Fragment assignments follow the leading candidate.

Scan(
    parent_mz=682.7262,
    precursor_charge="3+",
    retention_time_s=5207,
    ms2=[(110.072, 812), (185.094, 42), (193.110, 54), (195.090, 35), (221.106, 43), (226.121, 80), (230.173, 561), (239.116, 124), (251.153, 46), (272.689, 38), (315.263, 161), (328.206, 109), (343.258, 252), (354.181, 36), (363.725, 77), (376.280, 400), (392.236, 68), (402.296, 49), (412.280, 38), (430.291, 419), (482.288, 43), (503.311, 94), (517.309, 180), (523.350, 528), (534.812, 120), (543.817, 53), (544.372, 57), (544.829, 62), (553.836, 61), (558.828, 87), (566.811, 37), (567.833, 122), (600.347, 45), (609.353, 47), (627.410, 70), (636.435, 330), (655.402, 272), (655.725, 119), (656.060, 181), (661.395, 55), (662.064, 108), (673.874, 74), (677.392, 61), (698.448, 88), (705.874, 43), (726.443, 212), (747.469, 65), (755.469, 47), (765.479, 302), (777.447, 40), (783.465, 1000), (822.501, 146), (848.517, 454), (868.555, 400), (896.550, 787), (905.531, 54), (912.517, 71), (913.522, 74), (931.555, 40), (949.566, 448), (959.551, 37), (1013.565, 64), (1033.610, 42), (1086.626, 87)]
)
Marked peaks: 783.465 b6+, 110.072 H immonium, 896.550 b7+, 230.173 whole tag, 523.350 y2+, 848.517 y5-CH4SO+, 949.566 y6-CH4SO+, 430.291 b2+, 868.555 a7+, 376.280 y1+, 636.435 y3+, 765.479 y4+, 655.402 b4+, 343.258 b1+, 726.443 b5+, 517.309 b8++, 315.263 a1+, 239.116 internal-HT, 567.833 b9++, 698.448 a5+, 1086.626 y7-CH4SO+, 558.828 b9-H2O++, 226.121 internal-PQ, 913.522 y5+ isotope, 912.517 y5+, 627.410 a4+, 747.469 y4-H2O+, 1013.565 y6+, 661.395 parent-CH4SO+++, 402.296 a2+, 755.469 a6+, 251.153 internal-LH, 705.874 b11++, 221.106 internal-HT-H2O, 1033.610 b8+, 185.094 internal-SP, 412.280 b2-H2O+, 566.811 y7-H2O++, 354.181 internal-PQAG
Best match: [TMT6plex]-ISPQAGLHTM[Oxidation]ELFK[TMT6plex] (confidence 99%)
PTMs: a TMT 6/10/11-plex tag on the N-terminus, oxidation on M10 and a TMT 6/10/11-plex tag on K14
Theoretical neutral mass: 2045.1385 Da
Intensity explained: 83%
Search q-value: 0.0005
From protein: Nitrate reductase (napA, B8G227)
Residues: 430-443

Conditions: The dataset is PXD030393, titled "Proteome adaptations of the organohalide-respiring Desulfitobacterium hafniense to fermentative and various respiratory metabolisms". The sample is from Desulfitobacterium hafniense DCB-2. Conditions of this sample: strain: DCB-2; material: cells; extract: OFF-Gel peptide fraction; fraction: 09. Digest: trypsin. These are HCD spectra acquired on Orbitrap Fusion Lumos.